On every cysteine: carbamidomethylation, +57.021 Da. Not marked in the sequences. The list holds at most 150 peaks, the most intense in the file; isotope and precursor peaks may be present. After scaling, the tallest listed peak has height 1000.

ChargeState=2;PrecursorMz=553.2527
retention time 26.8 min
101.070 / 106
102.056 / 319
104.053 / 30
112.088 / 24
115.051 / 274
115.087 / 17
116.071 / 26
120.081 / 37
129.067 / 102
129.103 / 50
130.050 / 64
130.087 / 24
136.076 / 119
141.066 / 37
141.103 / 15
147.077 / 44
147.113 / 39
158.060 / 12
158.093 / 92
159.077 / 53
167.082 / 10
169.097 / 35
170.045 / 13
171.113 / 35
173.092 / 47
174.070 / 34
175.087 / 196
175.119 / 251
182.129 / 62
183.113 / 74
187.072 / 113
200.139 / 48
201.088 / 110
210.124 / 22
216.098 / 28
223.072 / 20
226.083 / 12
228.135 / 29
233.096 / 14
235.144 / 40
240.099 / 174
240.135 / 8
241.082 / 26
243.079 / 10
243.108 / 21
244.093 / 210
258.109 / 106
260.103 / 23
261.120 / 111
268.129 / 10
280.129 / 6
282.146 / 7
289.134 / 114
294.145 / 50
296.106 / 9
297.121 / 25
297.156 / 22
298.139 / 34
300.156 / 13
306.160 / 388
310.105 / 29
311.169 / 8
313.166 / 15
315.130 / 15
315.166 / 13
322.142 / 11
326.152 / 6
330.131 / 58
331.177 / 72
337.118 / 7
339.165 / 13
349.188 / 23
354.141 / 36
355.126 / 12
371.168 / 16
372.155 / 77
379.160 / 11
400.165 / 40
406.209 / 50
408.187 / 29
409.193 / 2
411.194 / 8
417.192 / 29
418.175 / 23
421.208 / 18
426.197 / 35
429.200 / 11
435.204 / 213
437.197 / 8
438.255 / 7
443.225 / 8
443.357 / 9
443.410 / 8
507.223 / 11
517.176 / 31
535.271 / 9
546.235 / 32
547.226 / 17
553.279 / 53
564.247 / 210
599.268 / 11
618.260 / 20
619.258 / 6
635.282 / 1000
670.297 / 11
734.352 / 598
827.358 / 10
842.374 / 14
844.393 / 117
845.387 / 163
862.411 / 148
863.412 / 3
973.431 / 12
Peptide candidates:
#1 GGEQVAEEMR (0.99)
Modified residues: none
Precursor mass error: +3.5 ppm
Share of listed intensity explained: 73%
Cleavages seen: 8 of 9
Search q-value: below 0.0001
Observed mass: 1104.491 Da
Interpreted peaks: 175.12 y1, 306.16 y2, 435.20 y3, 564.25 y4, 635.28 y5, 734.35 y6, 862.41 y7, 115.05 b2, 244.09 b3, 372.16 b4, 158.09 y1-NH3, 289.13 y2-NH3, 417.19 y3-H2O, 418.18 y3-NH3, 546.24 y4-H2O, 547.23 y4-NH3, 618.26 y5-NH3, 844.39 y7-H2O, 845.39 y7-NH3, 226.08 b3-H2O, 354.14 b4-H2O, 355.13 b4-NH3, 216.10 a3, 159.08 internal GE-CO, 171.11 internal VA, 173.09 internal AE-CO, 187.07 internal GE, 200.14 internal QV-CO, 201.09 internal AE, 228.14 internal QV, 240.10 internal EQ-H2O, 258.11 internal EQ, 282.15 internal VAE-H2O, 297.12 internal GEQ-H2O, 300.16 internal VAE, 315.13 internal GEQ, 330.13 internal AEE, 429.20 internal VAEE, 101.07 imm. Q, 102.06 imm. E, 104.05 imm. M, 112.09 imm. R-NH3, 619.26 y5-NH3 13C, 863.41 y7 13C

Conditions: Conditions of this sample: material: cell pellet. Proteins were cut into peptides with trypsin. What were the spectra measured on? Q Exactive.